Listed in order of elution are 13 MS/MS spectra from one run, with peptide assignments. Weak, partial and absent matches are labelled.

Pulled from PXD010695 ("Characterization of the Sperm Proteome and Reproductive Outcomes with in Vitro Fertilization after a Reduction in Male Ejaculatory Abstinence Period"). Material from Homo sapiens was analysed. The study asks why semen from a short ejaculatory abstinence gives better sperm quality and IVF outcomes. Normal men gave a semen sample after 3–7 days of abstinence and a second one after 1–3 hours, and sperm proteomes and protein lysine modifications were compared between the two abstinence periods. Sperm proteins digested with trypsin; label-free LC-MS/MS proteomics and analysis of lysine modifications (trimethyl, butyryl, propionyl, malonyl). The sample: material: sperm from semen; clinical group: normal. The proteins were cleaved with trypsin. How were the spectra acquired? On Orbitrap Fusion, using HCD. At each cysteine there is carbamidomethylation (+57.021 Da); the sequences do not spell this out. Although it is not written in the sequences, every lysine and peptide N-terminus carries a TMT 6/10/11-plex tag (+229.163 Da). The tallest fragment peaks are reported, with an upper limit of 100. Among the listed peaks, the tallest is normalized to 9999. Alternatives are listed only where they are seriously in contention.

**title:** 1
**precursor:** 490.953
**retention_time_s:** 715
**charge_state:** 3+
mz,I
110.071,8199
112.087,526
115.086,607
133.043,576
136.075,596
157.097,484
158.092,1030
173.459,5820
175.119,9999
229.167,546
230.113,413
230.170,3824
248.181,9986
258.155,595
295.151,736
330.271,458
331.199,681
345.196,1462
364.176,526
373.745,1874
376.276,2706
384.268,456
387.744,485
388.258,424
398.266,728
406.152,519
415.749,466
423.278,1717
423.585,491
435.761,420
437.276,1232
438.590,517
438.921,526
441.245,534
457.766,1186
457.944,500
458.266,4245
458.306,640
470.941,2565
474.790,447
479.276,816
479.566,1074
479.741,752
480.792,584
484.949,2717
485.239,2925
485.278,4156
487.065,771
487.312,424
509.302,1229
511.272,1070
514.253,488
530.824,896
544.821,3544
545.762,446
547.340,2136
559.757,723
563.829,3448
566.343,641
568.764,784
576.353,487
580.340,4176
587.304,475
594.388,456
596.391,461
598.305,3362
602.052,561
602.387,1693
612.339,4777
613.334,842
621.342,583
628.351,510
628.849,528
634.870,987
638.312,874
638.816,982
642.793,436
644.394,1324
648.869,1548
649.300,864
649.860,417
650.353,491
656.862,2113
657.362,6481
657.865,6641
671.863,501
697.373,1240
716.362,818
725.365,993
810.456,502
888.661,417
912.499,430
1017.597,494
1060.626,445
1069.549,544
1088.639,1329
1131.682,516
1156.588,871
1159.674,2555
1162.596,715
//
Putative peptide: unknown

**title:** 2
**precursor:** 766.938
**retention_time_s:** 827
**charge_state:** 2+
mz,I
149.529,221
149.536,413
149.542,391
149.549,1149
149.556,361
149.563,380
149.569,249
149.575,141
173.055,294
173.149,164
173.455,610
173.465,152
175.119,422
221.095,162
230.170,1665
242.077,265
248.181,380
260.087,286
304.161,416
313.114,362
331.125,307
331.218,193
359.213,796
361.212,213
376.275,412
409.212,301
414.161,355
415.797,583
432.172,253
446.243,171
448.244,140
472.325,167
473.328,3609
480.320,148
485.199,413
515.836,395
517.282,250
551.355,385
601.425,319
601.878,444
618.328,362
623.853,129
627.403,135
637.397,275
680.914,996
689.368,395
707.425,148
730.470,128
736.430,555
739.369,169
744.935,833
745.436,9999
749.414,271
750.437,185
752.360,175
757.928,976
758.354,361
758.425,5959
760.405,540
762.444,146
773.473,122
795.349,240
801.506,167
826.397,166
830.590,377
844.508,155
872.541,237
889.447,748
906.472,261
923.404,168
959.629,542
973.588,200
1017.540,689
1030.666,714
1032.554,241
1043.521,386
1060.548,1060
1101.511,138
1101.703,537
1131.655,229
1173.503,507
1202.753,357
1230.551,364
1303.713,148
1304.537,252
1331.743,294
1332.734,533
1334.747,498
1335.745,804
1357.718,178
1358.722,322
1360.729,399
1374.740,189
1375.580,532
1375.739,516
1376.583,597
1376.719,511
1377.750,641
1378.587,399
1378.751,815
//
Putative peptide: ESAQLSGASPK, speculative, 35%; else something unlisted, fair, 65%
Assigned peaks: 376.275 -> y1 +K | 473.328 -> y2 +P | 359.213 -> b1 +E | 446.243 -> b2 +S | 517.282 -> b3 +A | 758.425 -> b5 +QL | 1060.548 -> b9 | 1043.521 -> b9-NH3 | 331.218 -> a1 | 1032.554 -> a9 | 757.928 -> prec-H2O^2 | 230.170 -> intact tag
Probably mixed in: MSYQSSSTEER/2 at m/z 767.36, with 175.119 -> y1 | 304.161 -> y2 | 448.244 -> b2 | 739.369 -> b4 | 795.349 -> y7 | 826.397 -> b5 | 923.404 -> y8 | 1101.511 -> b8 | 1173.503 -> y10 | 1230.551 -> b9

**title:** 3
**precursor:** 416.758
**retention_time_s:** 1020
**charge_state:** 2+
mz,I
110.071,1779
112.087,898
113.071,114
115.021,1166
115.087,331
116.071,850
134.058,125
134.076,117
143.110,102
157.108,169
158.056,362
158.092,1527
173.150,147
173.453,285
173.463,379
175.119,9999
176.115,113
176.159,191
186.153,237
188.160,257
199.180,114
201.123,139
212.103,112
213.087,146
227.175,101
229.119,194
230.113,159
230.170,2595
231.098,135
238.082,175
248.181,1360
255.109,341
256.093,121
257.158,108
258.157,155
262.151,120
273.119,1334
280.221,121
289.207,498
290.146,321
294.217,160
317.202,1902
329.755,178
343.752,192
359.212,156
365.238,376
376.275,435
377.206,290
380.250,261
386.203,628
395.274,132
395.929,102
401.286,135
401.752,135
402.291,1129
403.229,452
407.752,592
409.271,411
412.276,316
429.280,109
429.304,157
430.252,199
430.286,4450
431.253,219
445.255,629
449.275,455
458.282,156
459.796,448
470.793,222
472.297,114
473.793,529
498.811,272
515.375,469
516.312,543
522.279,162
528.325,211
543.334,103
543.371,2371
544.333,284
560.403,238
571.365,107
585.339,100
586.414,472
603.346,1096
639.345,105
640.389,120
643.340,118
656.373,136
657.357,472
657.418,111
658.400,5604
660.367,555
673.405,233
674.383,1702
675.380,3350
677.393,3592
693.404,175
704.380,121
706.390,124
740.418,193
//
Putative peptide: no confident match

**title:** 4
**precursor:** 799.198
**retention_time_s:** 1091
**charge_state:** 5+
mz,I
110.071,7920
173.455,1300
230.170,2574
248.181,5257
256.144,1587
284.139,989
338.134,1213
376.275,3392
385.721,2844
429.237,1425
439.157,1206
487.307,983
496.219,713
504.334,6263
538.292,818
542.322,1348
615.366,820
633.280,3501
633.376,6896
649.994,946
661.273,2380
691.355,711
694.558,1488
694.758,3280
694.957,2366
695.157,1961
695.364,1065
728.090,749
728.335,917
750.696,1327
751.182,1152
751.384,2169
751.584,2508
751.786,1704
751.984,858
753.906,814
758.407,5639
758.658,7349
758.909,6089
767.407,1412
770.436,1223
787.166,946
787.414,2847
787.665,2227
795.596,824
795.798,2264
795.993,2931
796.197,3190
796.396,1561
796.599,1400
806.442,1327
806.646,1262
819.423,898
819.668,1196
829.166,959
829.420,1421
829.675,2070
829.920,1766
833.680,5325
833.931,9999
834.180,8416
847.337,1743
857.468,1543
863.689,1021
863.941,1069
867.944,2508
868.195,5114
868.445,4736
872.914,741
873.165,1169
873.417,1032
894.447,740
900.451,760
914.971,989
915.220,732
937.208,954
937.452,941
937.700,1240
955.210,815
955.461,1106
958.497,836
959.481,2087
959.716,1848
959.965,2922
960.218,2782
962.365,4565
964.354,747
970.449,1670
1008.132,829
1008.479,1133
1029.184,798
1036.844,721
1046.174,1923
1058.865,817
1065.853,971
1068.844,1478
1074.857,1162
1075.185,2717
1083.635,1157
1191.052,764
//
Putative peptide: unassigned

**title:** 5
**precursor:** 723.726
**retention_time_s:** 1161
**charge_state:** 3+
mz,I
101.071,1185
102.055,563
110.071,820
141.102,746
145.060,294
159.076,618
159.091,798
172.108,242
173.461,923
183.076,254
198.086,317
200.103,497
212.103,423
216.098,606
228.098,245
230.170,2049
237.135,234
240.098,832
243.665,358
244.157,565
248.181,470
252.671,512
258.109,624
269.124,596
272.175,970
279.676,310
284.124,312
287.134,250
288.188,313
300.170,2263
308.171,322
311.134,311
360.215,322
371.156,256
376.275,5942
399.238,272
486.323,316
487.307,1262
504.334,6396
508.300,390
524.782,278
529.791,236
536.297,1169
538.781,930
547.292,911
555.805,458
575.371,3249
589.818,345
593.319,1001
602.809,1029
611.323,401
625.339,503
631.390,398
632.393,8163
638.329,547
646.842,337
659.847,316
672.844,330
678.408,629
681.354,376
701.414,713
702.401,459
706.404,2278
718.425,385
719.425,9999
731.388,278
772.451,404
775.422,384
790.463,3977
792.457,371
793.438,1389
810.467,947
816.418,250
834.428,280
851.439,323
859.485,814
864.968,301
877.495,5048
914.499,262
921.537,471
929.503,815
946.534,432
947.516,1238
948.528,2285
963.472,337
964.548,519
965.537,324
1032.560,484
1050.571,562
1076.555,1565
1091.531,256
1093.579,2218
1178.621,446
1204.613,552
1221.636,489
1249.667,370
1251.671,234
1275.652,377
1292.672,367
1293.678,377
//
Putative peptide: no peptide assigned

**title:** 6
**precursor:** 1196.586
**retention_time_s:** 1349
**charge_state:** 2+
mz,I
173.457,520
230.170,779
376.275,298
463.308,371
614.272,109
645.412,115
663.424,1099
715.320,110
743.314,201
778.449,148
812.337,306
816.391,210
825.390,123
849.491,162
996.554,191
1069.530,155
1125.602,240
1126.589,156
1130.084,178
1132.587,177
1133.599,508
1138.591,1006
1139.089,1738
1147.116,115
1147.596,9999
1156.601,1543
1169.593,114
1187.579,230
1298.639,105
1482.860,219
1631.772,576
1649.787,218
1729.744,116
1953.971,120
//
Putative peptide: not identified

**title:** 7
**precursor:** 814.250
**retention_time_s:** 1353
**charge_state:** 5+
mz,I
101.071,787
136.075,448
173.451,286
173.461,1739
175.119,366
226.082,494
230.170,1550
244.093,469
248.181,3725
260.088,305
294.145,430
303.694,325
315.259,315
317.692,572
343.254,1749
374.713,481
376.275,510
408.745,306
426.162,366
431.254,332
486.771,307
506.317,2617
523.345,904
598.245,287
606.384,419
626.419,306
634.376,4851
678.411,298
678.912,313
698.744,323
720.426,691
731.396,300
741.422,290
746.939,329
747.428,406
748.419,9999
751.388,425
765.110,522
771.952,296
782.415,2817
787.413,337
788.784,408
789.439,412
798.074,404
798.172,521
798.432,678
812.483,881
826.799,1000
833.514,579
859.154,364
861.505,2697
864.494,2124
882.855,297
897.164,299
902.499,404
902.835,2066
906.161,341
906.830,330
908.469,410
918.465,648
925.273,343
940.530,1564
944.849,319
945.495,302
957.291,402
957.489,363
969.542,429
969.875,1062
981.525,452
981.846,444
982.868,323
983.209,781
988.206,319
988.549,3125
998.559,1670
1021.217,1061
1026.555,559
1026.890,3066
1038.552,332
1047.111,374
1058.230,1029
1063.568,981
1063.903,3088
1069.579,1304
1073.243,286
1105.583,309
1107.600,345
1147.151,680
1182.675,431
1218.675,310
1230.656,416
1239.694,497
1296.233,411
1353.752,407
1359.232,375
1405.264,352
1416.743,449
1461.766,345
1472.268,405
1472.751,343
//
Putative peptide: none found

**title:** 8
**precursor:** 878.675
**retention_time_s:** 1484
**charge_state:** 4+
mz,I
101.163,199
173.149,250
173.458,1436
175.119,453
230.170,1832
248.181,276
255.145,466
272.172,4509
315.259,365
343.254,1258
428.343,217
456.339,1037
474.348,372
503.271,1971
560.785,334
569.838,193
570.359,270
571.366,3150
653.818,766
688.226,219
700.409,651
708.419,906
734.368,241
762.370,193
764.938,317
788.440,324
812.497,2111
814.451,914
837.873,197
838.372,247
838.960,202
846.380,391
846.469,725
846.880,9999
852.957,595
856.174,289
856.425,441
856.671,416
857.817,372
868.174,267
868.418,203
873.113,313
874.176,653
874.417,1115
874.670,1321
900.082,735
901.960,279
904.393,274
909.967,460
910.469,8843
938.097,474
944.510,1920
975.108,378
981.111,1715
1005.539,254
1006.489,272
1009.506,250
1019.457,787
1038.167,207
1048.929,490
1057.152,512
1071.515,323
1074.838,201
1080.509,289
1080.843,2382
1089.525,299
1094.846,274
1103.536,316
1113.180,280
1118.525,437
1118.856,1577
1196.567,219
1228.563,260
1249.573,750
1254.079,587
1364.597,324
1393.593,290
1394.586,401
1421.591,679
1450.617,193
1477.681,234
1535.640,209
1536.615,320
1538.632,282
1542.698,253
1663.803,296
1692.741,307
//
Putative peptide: unknown

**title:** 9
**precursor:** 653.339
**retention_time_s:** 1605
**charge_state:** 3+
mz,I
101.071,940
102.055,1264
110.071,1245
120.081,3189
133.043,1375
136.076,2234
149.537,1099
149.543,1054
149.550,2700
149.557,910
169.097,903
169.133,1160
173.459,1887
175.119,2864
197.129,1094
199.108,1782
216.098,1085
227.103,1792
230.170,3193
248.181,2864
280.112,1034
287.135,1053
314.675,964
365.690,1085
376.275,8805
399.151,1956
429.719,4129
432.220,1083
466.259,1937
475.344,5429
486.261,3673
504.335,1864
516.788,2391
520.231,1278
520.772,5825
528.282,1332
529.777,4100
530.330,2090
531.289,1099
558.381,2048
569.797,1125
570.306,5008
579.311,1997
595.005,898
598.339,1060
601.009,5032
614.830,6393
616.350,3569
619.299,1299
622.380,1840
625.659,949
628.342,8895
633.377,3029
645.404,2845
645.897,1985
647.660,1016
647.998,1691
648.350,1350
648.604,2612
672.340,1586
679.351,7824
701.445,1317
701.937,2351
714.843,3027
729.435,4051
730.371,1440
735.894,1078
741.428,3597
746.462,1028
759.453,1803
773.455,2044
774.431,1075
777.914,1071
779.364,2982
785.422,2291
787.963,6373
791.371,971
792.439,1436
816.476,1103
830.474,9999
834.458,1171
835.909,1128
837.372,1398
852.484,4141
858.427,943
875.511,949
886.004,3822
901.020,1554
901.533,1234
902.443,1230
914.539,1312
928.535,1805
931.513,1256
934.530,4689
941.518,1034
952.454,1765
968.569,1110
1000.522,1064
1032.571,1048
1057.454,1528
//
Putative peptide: RELYSQCFDELIR, speculative, 35%; else something unlisted, fair, 65%
Assigned peaks: 175.119 -> y1 +R | 530.330 -> y4 +ELI | 952.454 -> y7 +CFD | 714.843 -> b9^2 | 779.364 -> b10^2 +E | 835.909 -> b11^2 +L | 773.455 -> b4-H2O | 774.431 -> b4-NH3 | 647.660 -> prec-NH3^3 | 101.071 -> immonium Q | 102.055 -> immonium E | 120.081 -> immonium F | 133.043 -> immonium C(cam) | 136.076 -> immonium Y | 230.170 -> intact tag | 647.998 -> prec-NH3^3 M+1

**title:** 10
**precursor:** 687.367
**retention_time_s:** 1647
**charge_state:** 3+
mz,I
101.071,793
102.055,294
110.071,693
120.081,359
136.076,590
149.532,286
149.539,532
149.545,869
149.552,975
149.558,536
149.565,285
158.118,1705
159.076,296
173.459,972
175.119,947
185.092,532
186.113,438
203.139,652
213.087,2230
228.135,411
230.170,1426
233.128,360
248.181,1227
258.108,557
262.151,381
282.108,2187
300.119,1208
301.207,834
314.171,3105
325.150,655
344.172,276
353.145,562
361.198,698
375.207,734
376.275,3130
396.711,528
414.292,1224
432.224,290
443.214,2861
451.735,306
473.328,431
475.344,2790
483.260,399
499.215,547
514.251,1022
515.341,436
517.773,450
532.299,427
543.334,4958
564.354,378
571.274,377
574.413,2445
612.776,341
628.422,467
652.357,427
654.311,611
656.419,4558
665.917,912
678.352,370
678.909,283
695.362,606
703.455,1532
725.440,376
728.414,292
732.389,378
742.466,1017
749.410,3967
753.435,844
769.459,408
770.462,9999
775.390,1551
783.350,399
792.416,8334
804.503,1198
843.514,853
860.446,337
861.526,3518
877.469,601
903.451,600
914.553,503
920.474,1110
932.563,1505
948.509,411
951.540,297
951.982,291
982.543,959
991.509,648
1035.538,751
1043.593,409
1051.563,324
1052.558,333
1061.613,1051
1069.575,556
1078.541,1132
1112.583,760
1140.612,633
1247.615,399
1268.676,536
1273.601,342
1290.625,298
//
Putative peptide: no peptide assigned

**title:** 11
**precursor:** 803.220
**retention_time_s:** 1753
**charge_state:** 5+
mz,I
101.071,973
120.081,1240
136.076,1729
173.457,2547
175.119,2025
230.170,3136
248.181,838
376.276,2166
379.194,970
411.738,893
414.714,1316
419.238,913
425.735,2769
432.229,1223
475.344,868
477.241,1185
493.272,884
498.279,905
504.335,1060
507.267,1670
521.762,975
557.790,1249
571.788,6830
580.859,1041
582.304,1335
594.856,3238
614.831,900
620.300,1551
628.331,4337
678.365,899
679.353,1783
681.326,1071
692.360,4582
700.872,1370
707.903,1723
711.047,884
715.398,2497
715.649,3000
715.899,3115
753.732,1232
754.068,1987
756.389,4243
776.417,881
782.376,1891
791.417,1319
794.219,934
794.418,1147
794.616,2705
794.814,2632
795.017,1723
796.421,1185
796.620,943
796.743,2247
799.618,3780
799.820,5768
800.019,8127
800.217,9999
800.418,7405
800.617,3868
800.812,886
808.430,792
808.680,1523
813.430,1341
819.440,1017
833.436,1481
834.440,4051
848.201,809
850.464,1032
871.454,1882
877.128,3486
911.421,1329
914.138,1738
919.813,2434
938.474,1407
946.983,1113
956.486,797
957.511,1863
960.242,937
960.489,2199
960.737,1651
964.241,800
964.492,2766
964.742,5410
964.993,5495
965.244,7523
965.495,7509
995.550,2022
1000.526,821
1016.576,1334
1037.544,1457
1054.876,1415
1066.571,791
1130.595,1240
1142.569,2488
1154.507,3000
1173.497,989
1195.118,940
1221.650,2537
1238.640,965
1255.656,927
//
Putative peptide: unassigned

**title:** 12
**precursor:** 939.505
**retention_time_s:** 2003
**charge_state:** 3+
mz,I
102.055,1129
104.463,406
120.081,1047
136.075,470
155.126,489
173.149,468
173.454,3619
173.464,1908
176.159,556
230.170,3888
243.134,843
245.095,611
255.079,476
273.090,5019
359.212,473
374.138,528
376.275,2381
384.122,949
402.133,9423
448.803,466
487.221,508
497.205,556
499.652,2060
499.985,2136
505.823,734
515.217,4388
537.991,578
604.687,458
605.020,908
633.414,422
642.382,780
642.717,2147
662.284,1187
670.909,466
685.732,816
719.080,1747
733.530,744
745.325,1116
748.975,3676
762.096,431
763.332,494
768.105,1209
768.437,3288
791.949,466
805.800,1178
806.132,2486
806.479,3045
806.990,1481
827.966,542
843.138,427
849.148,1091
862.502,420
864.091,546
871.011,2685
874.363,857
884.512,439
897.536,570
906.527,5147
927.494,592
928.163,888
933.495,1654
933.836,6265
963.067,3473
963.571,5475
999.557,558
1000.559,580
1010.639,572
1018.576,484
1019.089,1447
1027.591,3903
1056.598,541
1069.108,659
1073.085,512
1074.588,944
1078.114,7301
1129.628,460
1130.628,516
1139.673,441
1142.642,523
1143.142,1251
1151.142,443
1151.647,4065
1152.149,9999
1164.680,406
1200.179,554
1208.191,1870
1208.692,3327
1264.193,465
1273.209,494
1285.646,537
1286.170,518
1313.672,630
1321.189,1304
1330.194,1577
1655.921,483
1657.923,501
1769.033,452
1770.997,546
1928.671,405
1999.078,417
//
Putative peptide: not identified

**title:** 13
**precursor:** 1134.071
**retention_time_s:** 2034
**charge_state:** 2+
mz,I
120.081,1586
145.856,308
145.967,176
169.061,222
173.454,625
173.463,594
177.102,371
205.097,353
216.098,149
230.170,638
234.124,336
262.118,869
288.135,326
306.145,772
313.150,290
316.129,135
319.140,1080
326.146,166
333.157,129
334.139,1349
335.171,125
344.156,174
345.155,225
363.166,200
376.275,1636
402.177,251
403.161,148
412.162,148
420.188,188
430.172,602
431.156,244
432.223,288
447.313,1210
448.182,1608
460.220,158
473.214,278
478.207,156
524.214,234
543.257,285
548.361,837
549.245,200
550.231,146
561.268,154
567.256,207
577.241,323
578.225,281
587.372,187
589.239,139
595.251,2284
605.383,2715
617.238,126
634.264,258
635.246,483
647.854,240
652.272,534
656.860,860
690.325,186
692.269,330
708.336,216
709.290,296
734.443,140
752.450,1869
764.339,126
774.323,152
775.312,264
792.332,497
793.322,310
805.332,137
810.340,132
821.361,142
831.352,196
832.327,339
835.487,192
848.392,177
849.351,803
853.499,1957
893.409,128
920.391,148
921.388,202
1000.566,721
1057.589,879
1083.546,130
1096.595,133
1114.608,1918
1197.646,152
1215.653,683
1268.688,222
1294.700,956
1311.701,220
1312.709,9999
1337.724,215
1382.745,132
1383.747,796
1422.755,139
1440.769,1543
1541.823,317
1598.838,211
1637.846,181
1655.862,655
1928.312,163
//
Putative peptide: no confident match